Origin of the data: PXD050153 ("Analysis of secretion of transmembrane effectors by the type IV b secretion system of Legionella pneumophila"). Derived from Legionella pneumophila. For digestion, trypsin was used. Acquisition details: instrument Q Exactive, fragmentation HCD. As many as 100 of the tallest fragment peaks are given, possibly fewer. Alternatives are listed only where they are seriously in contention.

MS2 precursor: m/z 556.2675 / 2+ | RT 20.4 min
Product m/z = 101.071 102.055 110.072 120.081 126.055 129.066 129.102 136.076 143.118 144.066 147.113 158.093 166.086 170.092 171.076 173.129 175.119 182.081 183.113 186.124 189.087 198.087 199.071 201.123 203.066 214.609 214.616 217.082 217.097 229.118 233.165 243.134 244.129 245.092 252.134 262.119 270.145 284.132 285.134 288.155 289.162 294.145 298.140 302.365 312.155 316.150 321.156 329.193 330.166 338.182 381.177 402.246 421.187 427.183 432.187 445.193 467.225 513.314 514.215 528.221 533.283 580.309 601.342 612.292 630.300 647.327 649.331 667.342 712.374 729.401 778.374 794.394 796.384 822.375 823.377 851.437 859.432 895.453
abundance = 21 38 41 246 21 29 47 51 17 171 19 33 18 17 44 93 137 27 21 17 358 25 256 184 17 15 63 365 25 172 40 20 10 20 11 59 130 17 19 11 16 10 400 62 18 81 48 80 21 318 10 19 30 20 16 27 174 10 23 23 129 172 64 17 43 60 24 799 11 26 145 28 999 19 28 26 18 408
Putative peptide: DTVESIEYR
Conf.: 0.65
Lower-ranked matches: DTVESLEYR, probability 0.35
What each peak is, taking the likeliest candidate: 102.055 [imm E] | 136.076 [imm Y] | 158.093 [y1-NH3] | 173.129 [internal TV-CO] | 175.119 [y1] | 183.113 [internal TV-H2O] | 189.087 [a2] | 199.071 [b2-H2O] | 201.123 [internal TV] | 217.082 [b2] | 229.118 [internal VE] | 243.134 [internal IE] | 288.155 [a3] | 298.140 [b3-H2O] | 312.155 [internal TVE-H2O] | 316.150 [b3] | 321.156 [y2-NH3] | 330.166 [internal TVE] | 338.182 [y2] | 427.183 [b4-H2O] | 445.193 [b4] | 467.225 [y3] | 514.215 [b5-H2O] | 580.309 [y4] | 649.331 [y5-H2O] | 667.342 [y5] | 778.374 [y6-H2O] | 796.384 [y6] | 895.453 [y7]
Likely also present: LQHQAEDLQAQLNR (3+), giving 289.162 [y2] | 402.246 [y3] | 601.342 [y5] | 729.401 [y6] | 822.375 [b7]